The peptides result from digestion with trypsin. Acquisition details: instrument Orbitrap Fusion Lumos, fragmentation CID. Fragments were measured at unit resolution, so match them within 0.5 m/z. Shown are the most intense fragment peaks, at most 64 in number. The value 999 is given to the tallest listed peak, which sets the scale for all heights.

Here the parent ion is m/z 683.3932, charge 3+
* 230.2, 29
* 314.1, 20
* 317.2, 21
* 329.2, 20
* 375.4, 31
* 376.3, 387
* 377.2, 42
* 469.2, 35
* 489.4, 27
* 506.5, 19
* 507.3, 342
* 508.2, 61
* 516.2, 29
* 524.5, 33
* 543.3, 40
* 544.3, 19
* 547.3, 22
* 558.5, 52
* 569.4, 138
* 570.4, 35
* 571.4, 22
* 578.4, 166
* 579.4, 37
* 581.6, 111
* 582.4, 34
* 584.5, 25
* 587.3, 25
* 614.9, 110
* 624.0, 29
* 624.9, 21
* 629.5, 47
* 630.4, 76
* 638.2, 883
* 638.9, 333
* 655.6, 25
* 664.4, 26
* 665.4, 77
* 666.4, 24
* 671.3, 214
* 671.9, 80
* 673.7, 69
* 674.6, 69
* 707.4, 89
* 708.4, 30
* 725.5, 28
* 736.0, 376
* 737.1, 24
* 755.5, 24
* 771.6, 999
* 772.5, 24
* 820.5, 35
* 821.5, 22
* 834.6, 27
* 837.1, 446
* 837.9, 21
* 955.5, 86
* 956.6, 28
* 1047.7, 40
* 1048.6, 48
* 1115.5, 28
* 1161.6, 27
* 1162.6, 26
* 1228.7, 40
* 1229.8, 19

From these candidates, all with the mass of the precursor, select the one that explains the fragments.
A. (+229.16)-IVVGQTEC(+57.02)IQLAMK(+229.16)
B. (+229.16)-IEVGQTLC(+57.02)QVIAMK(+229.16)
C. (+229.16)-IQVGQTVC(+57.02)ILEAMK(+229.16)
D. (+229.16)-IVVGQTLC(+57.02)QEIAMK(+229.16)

C
b and y ions with a match: 6 for A, 4 for B, 11 for C and 6 for D.

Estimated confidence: 99%
Assignments: 376.3: y1, 377.2: y1 M+1, 489.4: y2-H2O, 507.3: y2, 508.2: y2 M+1, 547.3: y7++, 558.5: b8++, 578.4: y3, 579.4: y3 M+1, 614.9: b9++, 671.3: b10++, 707.4: y4, 708.4: y4 M+1, 736.0: b11++, 755.5: b5, 771.6: b12++, 820.5: y5, 821.5: y5 M+1, 837.1: b13++, 955.5: b7, 956.6: b7 M+1, 1228.7: b9, 1229.8: b9 M+1